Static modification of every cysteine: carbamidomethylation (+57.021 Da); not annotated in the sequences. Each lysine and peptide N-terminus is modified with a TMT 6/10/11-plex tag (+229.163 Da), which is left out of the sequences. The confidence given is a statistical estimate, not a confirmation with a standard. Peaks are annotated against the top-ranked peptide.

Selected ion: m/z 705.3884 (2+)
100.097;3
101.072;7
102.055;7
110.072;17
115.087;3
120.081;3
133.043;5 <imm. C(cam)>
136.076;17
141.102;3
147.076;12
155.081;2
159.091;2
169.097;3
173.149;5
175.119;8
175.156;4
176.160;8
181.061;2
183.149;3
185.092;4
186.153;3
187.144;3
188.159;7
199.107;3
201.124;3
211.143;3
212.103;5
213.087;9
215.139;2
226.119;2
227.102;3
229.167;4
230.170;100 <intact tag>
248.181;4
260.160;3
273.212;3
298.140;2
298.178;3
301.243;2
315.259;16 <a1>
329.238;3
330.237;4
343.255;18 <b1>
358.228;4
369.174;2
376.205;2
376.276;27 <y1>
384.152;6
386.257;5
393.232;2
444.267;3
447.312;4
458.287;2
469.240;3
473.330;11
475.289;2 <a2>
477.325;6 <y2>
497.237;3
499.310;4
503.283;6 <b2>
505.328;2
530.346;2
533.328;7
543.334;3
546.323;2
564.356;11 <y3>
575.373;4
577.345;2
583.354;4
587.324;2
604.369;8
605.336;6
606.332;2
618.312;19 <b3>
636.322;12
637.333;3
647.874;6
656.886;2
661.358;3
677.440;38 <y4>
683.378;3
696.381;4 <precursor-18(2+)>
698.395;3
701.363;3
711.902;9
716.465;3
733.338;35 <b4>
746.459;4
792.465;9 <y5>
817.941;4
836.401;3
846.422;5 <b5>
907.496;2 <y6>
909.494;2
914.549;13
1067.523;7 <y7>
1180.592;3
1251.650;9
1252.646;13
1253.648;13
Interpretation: ICDN[+0.9840]LSTK
Confidence: 80%
Not ruled out: LCDN[+0.9840]LSTK 15%
The sequence fits with Ile and with Leu.
Observed mass: 1408.762 Da

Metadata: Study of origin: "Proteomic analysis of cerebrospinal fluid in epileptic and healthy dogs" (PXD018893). Source organism: Canis lupus familiaris. Sample conditions: material: cerebrospinal fluid. The peptides come from proteins digested with trypsin. Acquired on Q Exactive Plus.